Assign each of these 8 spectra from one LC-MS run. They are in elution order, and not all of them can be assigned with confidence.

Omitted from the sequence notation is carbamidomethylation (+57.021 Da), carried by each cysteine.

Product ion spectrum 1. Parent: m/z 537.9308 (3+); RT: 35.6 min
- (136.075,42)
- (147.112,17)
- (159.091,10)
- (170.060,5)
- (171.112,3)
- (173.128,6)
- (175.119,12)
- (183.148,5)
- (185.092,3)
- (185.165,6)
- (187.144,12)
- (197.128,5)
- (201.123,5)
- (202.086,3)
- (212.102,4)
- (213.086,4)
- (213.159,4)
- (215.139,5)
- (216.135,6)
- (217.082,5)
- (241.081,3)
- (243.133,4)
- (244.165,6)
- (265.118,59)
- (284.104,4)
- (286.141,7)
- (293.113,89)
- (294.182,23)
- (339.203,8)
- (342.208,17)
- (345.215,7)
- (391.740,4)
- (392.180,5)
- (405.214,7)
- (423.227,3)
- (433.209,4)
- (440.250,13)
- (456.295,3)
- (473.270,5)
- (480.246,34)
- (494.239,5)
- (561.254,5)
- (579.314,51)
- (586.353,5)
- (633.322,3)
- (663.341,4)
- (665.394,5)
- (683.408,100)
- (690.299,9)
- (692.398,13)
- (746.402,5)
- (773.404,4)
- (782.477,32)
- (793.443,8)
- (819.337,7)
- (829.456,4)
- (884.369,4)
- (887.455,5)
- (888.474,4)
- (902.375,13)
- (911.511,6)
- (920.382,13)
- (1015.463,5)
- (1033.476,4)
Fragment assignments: y1 = 147.112; b3++ = 159.091; internal VGE = 286.141; y2 = 294.182; y3-H2O = 405.214; y3 = 423.227; internal VGEF = 433.209; y4 = 480.246; y5 = 579.314; y6 = 692.398; y7 = 793.443; b7 = 819.337; b8-H2O = 902.375; b8 = 920.382; b9-H2O = 1015.463; b9 = 1033.476
Peptide call: TKSEEEDTIVGEFK
Estimated confidence: high, 98%

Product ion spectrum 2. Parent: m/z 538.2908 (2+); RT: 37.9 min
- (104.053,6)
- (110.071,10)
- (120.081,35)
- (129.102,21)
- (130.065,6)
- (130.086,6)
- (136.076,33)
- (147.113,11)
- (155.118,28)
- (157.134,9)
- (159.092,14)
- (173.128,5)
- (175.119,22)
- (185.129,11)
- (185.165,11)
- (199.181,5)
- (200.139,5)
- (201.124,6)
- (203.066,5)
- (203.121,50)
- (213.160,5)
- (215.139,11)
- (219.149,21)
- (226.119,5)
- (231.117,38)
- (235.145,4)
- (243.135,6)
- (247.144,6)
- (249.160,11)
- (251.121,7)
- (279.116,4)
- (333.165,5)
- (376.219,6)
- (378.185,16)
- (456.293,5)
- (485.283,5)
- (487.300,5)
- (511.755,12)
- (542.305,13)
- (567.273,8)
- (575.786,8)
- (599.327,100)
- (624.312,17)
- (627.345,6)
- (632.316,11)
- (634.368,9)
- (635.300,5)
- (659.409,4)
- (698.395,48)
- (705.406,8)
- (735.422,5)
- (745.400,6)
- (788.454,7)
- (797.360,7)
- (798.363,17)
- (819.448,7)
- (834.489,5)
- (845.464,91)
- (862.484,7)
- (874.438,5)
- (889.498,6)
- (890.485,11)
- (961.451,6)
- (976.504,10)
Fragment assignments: immonium M = 104.053; immonium F = 120.081; y1 = 175.119; a2 = 203.121; internal FV-CO = 219.149; b2 = 231.117; internal FV = 247.144; internal MF-CO = 251.121; internal MF = 279.116; b3 = 378.185; y4 = 485.283; y5 = 542.305; y6 = 599.327; y7 = 698.395; y8 = 845.464; y9 = 976.504
Peptide call: VMFVGGPNVR
Estimated confidence: high, 99%

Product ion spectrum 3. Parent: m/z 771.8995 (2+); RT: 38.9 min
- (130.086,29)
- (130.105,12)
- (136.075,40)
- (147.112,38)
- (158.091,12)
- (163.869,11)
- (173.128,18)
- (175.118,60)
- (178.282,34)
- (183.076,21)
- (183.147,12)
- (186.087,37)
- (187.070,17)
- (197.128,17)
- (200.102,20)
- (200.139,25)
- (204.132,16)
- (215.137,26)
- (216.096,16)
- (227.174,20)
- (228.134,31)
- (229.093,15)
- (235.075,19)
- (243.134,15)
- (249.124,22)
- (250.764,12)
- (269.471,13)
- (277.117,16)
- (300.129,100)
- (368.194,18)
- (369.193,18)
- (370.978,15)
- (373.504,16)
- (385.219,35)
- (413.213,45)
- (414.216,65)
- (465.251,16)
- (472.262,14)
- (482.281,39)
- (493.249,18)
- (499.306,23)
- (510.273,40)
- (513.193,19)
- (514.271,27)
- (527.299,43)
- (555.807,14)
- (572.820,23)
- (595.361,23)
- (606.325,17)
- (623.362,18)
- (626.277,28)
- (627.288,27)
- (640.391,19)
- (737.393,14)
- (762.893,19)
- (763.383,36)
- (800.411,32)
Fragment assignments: -
Peptide call: none found

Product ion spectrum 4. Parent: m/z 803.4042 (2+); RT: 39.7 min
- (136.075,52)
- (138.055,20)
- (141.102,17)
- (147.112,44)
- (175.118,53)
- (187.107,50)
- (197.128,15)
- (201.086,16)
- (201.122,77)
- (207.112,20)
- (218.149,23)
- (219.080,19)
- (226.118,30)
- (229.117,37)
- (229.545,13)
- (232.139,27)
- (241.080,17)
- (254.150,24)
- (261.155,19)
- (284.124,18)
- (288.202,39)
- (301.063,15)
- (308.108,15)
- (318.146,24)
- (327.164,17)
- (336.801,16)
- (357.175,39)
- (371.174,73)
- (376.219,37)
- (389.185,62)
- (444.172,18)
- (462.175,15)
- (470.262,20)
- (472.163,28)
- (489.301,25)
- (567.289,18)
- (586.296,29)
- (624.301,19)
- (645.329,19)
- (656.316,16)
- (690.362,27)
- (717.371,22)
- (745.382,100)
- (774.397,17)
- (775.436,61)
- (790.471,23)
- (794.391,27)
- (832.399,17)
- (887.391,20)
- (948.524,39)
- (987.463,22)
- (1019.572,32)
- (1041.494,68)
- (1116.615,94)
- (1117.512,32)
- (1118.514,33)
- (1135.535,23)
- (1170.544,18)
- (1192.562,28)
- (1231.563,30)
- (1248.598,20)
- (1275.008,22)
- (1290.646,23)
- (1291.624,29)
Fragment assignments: -
Peptide call: unidentified

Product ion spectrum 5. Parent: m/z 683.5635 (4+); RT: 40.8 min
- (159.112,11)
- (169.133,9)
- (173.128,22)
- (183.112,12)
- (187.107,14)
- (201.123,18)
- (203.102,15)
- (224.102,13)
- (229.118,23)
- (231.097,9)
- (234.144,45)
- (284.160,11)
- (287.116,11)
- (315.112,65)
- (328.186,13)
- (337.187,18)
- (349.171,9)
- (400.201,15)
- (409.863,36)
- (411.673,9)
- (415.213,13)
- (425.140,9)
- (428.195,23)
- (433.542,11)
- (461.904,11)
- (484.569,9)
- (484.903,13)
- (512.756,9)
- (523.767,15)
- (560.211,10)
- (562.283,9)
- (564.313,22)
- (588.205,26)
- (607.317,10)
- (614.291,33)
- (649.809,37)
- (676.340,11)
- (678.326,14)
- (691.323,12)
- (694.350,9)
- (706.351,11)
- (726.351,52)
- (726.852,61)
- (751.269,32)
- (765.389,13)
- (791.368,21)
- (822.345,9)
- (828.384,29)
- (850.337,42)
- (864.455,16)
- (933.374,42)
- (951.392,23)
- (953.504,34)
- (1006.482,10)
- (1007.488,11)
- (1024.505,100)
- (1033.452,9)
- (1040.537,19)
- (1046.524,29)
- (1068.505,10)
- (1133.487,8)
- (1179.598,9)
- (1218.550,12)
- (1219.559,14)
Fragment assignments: a2 = 201.123; b2 = 229.118; y10++ = 562.283; y6-H2O = 676.340; y12++ = 678.326; y6 = 694.350; y7 = 765.389; y14-H2O++ = 791.368; y8 = 864.455; y9-H2O = 1006.482; y9-H2O iso1 = 1007.488
Peptide call: DLAARNCM[Oxidation]LAEDMTVCVADFGLSR
Estimated confidence: medium, 75%
Could also be: DLAARNCMLAEDM[Oxidation]TVCVADFGLSR - very low, 15%
Too few site-determining ions to place the modification firmly.

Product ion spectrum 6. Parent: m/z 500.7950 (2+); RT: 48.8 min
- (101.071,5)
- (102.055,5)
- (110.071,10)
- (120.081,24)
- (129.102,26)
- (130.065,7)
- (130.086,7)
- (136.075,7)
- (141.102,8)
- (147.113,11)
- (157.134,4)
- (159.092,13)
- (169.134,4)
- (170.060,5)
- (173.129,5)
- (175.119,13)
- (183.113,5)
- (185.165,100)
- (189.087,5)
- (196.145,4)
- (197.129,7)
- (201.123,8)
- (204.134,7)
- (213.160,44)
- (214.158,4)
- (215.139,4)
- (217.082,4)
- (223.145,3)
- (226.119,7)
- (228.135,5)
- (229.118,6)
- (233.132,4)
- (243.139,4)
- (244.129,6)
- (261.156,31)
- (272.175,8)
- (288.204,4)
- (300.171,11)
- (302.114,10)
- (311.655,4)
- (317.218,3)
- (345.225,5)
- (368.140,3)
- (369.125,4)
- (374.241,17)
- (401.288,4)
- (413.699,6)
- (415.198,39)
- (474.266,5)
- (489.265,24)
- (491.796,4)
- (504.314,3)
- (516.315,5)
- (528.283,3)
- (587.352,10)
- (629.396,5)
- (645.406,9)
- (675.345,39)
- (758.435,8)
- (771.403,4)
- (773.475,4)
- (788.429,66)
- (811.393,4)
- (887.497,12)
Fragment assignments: y1-H2O = 129.102; y1-NH3 = 130.086; y1 = 147.113; immonium W = 159.092; a2 = 185.165; internal DI-CO = 201.123; b2 = 213.160; internal IN = 228.135; internal DI = 229.118; y2-NH3 = 244.129; y2 = 261.156; internal LW-CO = 272.175; internal LW = 300.171; internal WD = 302.114; y3 = 374.241; internal LWD = 415.198; y4 = 489.265; internal LWDI = 528.283; y5 = 675.345; y6-NH3 = 771.403; y6 = 788.429; y7 = 887.497
Peptide call: LVLWDINK
Estimated confidence: high, 99%

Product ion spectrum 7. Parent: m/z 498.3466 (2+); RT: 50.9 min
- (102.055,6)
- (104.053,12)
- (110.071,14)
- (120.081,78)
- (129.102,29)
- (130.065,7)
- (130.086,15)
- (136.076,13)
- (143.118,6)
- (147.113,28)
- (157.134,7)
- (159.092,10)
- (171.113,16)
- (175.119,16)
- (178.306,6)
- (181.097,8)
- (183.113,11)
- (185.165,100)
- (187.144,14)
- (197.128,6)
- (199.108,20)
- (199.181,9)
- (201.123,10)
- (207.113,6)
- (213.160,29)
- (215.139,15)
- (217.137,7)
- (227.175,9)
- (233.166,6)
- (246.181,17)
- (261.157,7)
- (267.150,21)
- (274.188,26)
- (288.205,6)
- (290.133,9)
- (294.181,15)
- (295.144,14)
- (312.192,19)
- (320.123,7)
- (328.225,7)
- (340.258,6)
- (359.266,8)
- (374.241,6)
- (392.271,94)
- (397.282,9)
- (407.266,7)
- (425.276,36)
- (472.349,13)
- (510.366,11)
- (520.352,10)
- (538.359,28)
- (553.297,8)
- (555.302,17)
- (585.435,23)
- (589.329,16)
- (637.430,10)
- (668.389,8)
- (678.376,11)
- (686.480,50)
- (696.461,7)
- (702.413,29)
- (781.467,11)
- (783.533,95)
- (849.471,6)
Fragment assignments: y1-H2O = 129.102; y1-NH3 = 130.086; y1 = 147.113; internal PT-CO = 171.113; internal PT-H2O = 181.097; a2 = 185.165; internal TI-CO = 187.144; internal TI-H2O = 197.128; internal PT = 199.108; internal IL-CO = 199.181; b2 = 213.160; internal TI = 215.139; internal IL = 227.175; y2 = 246.181; internal LPT-H2O = 294.181; internal LPT = 312.192; internal TIL = 328.225; internal ILL = 340.258; y3 = 359.266; y7++ = 392.271; internal LPTI = 425.276; y4 = 472.349; internal PTILL = 538.359; y5 = 585.435; b6 = 637.430; y6 = 686.480; y7 = 783.533
Peptide call: VLPTILLVK
Estimated confidence: high, 98%

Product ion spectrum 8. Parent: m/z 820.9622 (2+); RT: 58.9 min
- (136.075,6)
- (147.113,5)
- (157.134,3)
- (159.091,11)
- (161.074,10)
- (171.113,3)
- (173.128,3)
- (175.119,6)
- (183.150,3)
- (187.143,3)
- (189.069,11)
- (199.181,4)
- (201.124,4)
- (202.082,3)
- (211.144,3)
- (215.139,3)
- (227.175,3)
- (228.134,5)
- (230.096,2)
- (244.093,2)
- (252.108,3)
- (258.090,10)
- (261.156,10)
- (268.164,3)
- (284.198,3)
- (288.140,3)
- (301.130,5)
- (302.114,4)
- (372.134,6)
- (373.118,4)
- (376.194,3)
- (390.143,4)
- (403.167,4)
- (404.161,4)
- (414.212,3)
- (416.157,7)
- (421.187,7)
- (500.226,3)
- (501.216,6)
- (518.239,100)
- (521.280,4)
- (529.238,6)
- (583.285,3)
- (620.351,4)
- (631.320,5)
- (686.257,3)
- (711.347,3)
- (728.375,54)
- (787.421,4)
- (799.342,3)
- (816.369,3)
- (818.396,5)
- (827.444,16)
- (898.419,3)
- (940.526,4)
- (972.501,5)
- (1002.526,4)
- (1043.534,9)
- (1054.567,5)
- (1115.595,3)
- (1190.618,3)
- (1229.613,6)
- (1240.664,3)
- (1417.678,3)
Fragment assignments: -
Peptide call: no peptide assigned

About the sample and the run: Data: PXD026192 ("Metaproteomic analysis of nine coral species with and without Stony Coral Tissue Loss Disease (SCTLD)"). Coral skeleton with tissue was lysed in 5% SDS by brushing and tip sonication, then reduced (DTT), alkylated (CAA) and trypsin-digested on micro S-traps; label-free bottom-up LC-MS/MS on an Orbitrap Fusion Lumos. Sample details: organism: Dichocoenia stokesii; material: coral nubbin (tissue with skeleton). enzyme=trypsin. The instrument used was Orbitrap Fusion Lumos.